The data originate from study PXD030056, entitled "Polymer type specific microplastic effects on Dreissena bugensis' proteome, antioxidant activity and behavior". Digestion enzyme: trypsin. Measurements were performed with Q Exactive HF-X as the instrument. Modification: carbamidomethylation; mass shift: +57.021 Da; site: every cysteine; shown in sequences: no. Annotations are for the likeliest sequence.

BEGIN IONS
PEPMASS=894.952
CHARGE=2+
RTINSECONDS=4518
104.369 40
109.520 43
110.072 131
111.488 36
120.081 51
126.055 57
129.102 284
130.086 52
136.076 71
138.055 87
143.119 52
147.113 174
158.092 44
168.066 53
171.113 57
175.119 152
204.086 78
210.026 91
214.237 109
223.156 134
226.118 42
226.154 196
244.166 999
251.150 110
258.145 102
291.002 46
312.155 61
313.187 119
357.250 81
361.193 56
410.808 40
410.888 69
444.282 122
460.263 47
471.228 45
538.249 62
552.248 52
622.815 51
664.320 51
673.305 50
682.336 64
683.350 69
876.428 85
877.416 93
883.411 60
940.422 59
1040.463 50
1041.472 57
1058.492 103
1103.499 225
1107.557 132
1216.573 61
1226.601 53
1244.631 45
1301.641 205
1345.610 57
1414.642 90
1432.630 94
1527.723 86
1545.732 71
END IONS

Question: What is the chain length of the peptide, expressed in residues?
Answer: A total of 17 residues.

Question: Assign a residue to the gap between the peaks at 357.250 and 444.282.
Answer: With a residue mass of 87.032, serine (S) matches the gap of 87.032.

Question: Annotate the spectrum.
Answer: 147.113 y1+, 244.166 y2+, 357.250 y3+, 444.282 y4+, 1107.557 y10+, 1244.631 y11+, 622.815 y11++, 1301.641 y12+, 171.113 b2+, 258.145 b3+, 682.336 b7+, 883.411 b9+, 940.422 b10+, 1103.499 b11+, 552.248 b11++, 1216.573 b12+, 1345.610 b13+, 673.305 b13++, 1432.630 b14+, 1545.732 b15+, 129.102 y1-H2O+, 130.086 y1-NH3+, 226.154 y2-H2O+, 1226.601 y11-H2O+, 664.320 b7-H2O+, 1414.642 b14-H2O+, 1527.723 b15-H2O+, 143.119 a2+, 110.072 imm H, 136.076 imm Y

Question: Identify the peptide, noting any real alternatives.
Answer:
1) LGSMVGHNSGYIQ[Deamidated]SLPK, 99%

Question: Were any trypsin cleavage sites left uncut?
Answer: Zero missed sites.

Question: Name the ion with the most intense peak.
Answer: The ion y2+ accounts for m/z 244.166: the last 2 residues (PK), charge 1+.